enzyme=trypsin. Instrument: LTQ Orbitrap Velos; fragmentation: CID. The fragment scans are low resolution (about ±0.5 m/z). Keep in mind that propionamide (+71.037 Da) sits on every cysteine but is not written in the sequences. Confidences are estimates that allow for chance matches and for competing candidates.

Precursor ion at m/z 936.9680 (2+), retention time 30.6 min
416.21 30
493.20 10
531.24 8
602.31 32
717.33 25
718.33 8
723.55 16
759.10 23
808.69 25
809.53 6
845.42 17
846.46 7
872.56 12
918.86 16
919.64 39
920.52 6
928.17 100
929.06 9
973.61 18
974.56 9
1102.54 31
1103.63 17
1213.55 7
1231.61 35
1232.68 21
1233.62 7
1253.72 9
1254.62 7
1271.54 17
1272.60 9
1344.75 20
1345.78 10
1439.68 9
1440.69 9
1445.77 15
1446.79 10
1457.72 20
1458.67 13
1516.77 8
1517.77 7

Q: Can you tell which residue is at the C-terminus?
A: It is arginine (R).

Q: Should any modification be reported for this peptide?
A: The answer is no.

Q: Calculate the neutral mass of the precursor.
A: 1871.921 Da. Working: subtract the proton mass 1.00728 from the m/z, then multiply by 2.

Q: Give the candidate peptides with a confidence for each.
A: EQVATLEEQKDADLQR - secure, 99%

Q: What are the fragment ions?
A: {"416.21": "y3", "531.24": "y4", "602.31": "y5", "717.33": "y6", "718.33": "y6 iso1", "723.55": "y12^2", "759.10": "y13^2", "808.69": "y14^2", "845.42": "y7", "846.46": "y7 iso1", "872.56": "y15^2", "928.17": "prec-H2O^2", "973.61": "y8", "974.56": "y8 iso1", "1102.54": "y9", "1103.63": "y9 iso1", "1213.55": "y10-H2O", "1231.61": "y10", "1232.68": "y10 iso1", "1271.54": "b11", "1272.60": "b11 iso1", "1344.75": "y11", "1345.78": "y11 iso1", "1439.68": "b13-H2O", "1440.69": "b13-NH3", "1445.77": "y12", "1446.79": "y12 iso1", "1457.72": "b13", "1458.67": "b13 iso1", "1516.77": "y13", "1517.77": "y13 iso1"}

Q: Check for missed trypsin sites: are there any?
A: The peptide has 1, after K10.